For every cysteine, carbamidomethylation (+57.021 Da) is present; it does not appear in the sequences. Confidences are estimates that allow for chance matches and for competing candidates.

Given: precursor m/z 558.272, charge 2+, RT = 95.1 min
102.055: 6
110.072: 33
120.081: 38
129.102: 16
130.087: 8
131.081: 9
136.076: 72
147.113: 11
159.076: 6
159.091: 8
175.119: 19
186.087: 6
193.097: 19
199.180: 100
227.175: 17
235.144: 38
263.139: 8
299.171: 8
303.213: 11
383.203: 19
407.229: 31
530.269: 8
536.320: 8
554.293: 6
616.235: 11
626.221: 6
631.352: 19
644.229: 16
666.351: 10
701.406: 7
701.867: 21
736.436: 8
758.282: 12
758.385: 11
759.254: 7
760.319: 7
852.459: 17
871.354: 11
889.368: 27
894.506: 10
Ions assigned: 383.203 y3, 530.269 y4, 760.319 y6, 889.368 y7, 227.175 b2, 871.354 y7-H2O, 199.180 a2, 102.055 imm E, 110.072 imm H, 120.081 imm F
Match: LIEDDFHNL (0.98)
Formula: C50H74N12O17
Calculated mass: 1114.5295 Da
Intensity explained: 38%
Backbone bonds with an ion: 4 of 8
Precursor neutral mass: 1114.529 Da
Termini: one end was not made by the enzyme
Residues whose order the peaks leave open: H7-L9

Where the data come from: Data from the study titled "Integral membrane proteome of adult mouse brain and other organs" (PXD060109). Species sampled: Mus musculus. Sample details: genotype: wild type; material: intestine; extract: integral membrane fraction (carbonate-extracted); time: adult. Enzyme used for proteolysis: trypsin.